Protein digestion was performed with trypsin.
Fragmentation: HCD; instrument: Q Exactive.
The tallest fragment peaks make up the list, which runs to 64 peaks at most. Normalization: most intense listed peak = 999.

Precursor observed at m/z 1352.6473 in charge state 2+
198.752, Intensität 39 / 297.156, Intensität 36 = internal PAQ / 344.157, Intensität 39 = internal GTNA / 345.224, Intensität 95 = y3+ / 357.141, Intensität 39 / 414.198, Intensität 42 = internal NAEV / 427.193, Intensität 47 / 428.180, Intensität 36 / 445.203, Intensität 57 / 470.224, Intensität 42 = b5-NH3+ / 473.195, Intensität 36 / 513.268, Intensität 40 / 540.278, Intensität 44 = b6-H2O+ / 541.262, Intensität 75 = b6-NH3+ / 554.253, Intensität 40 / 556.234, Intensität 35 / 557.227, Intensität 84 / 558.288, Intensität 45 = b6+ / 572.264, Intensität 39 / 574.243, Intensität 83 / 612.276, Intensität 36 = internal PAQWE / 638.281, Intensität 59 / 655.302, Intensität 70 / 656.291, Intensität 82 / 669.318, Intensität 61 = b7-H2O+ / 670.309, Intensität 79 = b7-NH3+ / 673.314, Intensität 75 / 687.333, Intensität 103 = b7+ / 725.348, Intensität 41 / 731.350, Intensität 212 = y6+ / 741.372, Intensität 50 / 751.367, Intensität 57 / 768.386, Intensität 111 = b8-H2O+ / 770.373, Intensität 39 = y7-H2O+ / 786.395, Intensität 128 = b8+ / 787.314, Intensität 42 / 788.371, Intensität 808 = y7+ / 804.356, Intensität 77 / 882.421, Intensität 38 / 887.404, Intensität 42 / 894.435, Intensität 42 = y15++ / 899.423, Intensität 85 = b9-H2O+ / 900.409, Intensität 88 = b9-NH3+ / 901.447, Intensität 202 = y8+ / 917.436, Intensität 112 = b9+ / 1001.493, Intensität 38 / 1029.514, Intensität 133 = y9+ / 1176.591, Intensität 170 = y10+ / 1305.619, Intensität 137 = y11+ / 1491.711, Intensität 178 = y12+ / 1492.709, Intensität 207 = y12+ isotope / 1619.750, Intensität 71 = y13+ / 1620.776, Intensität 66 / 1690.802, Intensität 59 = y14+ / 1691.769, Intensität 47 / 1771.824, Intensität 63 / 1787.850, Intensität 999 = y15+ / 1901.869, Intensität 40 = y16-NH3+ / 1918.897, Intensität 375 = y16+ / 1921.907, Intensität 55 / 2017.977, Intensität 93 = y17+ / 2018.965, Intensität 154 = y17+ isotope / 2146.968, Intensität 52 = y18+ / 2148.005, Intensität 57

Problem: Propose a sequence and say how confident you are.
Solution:
  ITGTNAEVMPAQWEFQIGPC[+57.0215]EGIR, probability 99%

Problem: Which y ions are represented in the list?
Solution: y3, y6, y7, y8, y9, y10, y11, y12, y13, y14, y15, y16, y17 and y18.

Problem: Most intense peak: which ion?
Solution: The ion at m/z 1787.850 is y15+, corresponding to the last 15 residues (PAQWEFQIGPCEGIR), charge 1+.

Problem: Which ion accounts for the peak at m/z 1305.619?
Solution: Ion y11+ is the peak at m/z 1305.619: the last 11 residues (EFQIGPCEGIR), charge 1+.

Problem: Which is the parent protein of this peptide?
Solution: Glutamine synthetase (Glul, P15105), residues 190 to 213.